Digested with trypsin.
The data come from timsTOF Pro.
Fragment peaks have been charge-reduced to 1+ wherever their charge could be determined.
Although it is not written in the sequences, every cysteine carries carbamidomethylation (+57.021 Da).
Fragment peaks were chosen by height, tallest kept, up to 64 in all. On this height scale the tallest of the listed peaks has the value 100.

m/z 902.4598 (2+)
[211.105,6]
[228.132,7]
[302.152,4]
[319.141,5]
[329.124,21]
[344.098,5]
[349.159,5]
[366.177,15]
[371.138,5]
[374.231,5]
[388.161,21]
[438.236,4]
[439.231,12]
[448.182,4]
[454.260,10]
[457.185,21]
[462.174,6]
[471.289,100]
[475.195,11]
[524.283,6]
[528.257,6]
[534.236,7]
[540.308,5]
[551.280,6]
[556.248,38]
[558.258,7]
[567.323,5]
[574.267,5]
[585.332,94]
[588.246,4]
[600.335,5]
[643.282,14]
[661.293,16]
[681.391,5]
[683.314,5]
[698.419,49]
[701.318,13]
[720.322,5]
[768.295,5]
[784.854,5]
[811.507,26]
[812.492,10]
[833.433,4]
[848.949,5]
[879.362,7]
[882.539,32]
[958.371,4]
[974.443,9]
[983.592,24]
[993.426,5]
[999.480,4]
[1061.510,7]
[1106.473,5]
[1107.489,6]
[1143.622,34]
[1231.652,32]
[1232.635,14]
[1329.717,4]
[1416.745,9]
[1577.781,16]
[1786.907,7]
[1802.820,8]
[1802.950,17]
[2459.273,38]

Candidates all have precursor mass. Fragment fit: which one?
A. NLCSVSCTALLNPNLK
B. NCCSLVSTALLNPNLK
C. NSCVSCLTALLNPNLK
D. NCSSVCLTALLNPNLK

Choice A (NLCSVSCTALLNPNLK). b and y ions matched: 15 for A, 7 for B, 7 for C and 7 for D.

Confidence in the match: 99%
Fragment matches: 471.289 y(4), 585.332 y(5), 698.419 y(6), 811.507 y(7), 882.539 y(8), 983.592 y(9), 1143.622 y(10), 1329.717 y(12), 1416.745 y(13), 228.132 b(2), 388.161 b(3), 475.195 b(4), 574.267 b(5), 661.293 b(6), 993.426 b(9), 454.260 y(4)-NH3, 681.391 y(6)-NH3, 211.105 b(2)-NH3, 371.138 b(3)-NH3, 457.185 b(4)-H2O, 556.248 b(5)-H2O, 643.282 b(6)-H2O, 439.231 int. LNPN, 448.182 int. VSCT